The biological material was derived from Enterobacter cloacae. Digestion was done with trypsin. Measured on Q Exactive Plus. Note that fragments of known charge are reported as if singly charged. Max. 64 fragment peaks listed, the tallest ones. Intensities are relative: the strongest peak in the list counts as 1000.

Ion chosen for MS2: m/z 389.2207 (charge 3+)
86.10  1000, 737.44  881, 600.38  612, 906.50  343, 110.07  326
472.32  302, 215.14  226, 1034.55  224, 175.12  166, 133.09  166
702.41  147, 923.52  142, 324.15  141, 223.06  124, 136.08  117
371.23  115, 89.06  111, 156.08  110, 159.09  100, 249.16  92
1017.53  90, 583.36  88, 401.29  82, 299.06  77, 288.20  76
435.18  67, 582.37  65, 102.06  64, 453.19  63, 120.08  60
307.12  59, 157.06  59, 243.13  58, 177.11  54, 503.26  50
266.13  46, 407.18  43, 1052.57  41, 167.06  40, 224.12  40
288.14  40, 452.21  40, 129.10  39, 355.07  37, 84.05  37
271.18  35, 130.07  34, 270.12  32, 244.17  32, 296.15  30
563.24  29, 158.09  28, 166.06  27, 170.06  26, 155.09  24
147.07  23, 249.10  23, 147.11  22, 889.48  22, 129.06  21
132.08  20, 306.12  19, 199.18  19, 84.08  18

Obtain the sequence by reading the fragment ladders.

Precursor m/z = 389.2207, charge = 3+, neutral mass = 1164.640 Da.

Series: y; read from: C-terminus; start: water plus a proton (19.018):
y1 175.12: +156.10 = R
y2 288.20: +113.08 = L/I
y3 401.29: +113.09 = L/I
y4 472.32: +71.03 = A
y5 600.38: +128.06 = Q
y6 737.44: +137.06 = H
y7 923.52: +186.08 = W
y8 1052.57: +129.05 = E
Whole peptide (MH+) minus the last y ion: 113.08 = L/I

LEWHQALLR matches; calculated mass 1164.640 Da. The masses do not tell L from I, so that choice is not read from the ladders.

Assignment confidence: very high, 99%
Identified fragments: {"84.05": "E-H2O immonium", "86.10": "L/I immonium", "102.06": "E immonium", "110.07": "H immonium", "158.09": "y1-NH3", "159.09": "W immonium", "175.12": "y1", "215.14": "a2", "243.13": "b2", "266.13": "HQ internal", "271.18": "y2-NH3", "288.20": "y2", "296.15": "WH-CO internal", "324.15": "WH internal", "401.29": "y3", "435.18": "EWH-H2O internal", "452.21": "WHQ internal", "453.19": "EWH internal", "472.32": "y4", "583.36": "y5-NH3", "600.38": "y5", "737.44": "y6", "906.50": "y7-NH3", "923.52": "y7", "1034.55": "y8-H2O", "1052.57": "y8"}